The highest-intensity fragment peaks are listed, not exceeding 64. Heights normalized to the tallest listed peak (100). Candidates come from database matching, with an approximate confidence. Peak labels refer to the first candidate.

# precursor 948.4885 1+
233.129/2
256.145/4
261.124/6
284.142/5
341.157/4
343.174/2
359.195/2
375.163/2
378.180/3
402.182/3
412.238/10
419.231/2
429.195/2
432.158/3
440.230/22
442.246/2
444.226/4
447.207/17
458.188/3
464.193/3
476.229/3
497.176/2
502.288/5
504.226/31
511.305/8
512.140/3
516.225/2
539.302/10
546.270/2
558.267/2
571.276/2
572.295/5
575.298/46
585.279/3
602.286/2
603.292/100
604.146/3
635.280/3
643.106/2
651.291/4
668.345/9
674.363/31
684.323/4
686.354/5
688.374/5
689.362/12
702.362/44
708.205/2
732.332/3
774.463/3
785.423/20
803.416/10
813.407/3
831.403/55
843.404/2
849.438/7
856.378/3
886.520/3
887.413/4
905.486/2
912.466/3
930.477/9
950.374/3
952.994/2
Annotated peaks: y5 (502.288), y6 +W (688.374), y7 +P (785.423), b2 +YP (261.124), b3 +W (447.207), b4 +G (504.226), b5 +V (603.292), b6 +V (702.362), b7 +E (831.403), b5-18 (585.279), b7-18 (813.407), a2 (233.129), a4 (476.229), a5 (575.298), a6 (674.363), a7 (803.416), parent-18 (930.477), int. PW-28 (256.145), int. PW (284.142), int. PWG (341.157), int. WGV (343.174), int. PWGV (440.230), int. WGVV (442.246), int. PWGVV (539.302), int. PWGVVE (668.345)
Proposed peptides:
* YPWGVVEV, 99%
Precursor mass error: +6.3 ppm | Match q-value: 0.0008 | Source protein: Septin-2 (SEPTIN2, Q15019) | Position in protein: 258-265 | Organism: Homo sapiens | Neutral mass: 947.481 Da

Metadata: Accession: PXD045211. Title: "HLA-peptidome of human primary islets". Species sampled: Homo sapiens. Sample details: material: pancreatic islets; clinical group: non-diabetic donor; treatment: none (untreated); extract: HLA class I-bound peptides (W6/32 immunoprecipitation). The workflow contained no protease digestion step. Data were collected on timsTOF SCP.